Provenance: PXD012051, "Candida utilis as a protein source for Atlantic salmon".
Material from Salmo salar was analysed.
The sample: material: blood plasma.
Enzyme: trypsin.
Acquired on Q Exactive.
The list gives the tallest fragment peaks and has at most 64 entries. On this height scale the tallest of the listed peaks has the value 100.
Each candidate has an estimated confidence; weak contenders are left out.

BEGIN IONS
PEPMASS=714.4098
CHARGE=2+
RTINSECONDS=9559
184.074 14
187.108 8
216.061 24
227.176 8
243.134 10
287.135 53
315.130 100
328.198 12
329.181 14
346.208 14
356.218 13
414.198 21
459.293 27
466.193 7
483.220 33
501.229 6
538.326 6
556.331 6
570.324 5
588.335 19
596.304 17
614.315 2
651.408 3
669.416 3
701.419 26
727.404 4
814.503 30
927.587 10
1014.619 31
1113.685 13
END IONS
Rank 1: [Carbamyl]-GDVVSILLELQAK
Estimated probability: 0.90
Elemental formula: C63H110N16O21
Calculated mass: 1426.8031 Da
Annotation: b3 at 315.130; a3 at 287.135; b5-H2O at 483.220; y9 at 1014.619; y7 at 814.503; y4 at 459.293; y6 at 701.419; b2 at 216.061; b4 at 414.198; y5 at 588.335; b6-H2O at 596.304; y3 at 346.208; y3-NH3 at 329.181; int. LLE at 356.218; y10 at 1113.685; y3-H2O at 328.198; y8 at 927.587; int. LE at 243.134; int. VS at 187.108; int. IL at 227.176; b5 at 501.229; y5-H2O at 570.324; b7 at 727.404; b6 at 614.315